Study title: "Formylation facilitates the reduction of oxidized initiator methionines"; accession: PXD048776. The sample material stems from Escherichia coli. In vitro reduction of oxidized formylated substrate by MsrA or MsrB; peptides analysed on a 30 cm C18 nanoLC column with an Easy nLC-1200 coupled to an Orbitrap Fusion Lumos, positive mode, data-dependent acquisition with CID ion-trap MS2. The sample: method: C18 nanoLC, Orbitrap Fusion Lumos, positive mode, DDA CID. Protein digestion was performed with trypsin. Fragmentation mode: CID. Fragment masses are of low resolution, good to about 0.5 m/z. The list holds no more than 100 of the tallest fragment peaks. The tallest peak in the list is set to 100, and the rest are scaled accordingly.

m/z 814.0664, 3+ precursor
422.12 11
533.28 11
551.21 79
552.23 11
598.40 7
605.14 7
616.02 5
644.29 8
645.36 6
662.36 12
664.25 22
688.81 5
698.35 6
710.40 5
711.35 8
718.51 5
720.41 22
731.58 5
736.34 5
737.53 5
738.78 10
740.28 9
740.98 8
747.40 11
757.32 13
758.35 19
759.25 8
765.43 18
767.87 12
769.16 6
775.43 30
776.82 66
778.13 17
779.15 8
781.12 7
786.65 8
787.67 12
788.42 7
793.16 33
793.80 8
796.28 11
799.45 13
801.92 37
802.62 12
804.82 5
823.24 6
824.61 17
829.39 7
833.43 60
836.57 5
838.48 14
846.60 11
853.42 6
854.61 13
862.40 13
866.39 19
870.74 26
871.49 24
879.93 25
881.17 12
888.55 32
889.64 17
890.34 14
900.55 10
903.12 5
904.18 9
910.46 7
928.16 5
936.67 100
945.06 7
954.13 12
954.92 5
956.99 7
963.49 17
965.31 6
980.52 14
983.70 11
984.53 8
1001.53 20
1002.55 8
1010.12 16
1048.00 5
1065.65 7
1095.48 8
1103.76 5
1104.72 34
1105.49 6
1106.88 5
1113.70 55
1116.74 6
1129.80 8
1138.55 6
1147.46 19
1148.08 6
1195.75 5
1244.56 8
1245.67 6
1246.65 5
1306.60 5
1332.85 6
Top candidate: TLNDAFIILDESQNTTIEQM[Oxidation]K
ID confidence: very high, 99%
PTMs: oxidation on M20
Chemical formula: C104H170N26O39S
Precursor mass error: -2.7 ppm
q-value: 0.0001
From protein: PhoH-like protein (ybeZ, P0A9K5)
Taxon: Escherichia coli
Order not shown by the fragments: T1-L2, N3-F6, S12-Q13, Q19-M20
Interpreted peaks:
| m/z | ion |
|---|---|
| 422.12 | y3 |
| 533.28 | y4-H2O |
| 551.21 | y4 |
| 552.23 | y4 M+1 |
| 598.40 | y10^2+ |
| 644.29 | b6-H2O |
| 662.36 | b6 |
| 664.25 | y5 |
| 720.41 | y12^2+ |
| 747.40 | y6-H2O or a7 |
| 757.32 | b7-H2O |
| 758.35 | b7-NH3 |
| 759.25 | b7-NH3 M+1 |
| 765.43 | y6 |
| 775.43 | b7 |
| 776.82 | y13^2+ |
| 833.43 | y14^2+ |
| 838.48 | b15^2+ |
| 866.39 | y7 |
| 879.93 | b16-H2O^2+ |
| 888.55 | b8 |
| 889.64 | b8 M+1 |
| 890.34 | y15^2+ |
| 936.67 | b17-H2O^2+ |
| 963.49 | y16^2+ or y8-NH3 |
| 980.52 | y8 |
| 1001.53 | b9 |
| 1002.55 | b9 M+1 |
| 1010.12 | b18^2+ |
| 1104.72 | y19-H2O^2+ |
| 1113.70 | y19^2+ |
| 1116.74 | b10 |
| 1147.46 | b20^2+ |